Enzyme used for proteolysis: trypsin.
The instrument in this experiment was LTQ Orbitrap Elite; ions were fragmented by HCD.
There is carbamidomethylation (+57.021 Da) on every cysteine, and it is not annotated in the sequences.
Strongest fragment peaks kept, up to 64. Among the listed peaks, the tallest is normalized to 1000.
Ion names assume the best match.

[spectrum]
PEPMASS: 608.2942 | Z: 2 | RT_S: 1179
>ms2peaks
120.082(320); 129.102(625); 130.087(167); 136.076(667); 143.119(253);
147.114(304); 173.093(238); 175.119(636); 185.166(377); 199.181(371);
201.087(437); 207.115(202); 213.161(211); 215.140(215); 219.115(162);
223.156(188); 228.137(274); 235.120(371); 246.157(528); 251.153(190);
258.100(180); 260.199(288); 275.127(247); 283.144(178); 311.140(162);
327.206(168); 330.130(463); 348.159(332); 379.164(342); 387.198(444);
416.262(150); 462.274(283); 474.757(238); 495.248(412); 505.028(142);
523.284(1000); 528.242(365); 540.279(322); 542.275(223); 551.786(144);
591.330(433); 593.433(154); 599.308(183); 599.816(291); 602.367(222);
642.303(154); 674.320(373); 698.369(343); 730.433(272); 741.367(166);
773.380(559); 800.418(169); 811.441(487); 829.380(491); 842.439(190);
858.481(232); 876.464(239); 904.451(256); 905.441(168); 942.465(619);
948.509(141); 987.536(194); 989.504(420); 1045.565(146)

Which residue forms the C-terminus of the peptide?
Arginine [R].

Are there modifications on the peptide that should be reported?
Yes, it carries deamidation on N10.

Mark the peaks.
ion	m/z
a2	173.093
y1	175.119
b2	201.087
b3	330.130
y3	387.198
b5	542.275
y6	674.320
y7	773.380
b8	829.380

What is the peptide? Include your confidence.
1. AEEIVATDPN[+0.9840]R 98%

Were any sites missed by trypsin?
No.

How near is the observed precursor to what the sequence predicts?
With a calculated m/z of 608.2962, the error comes to -3.3 ppm.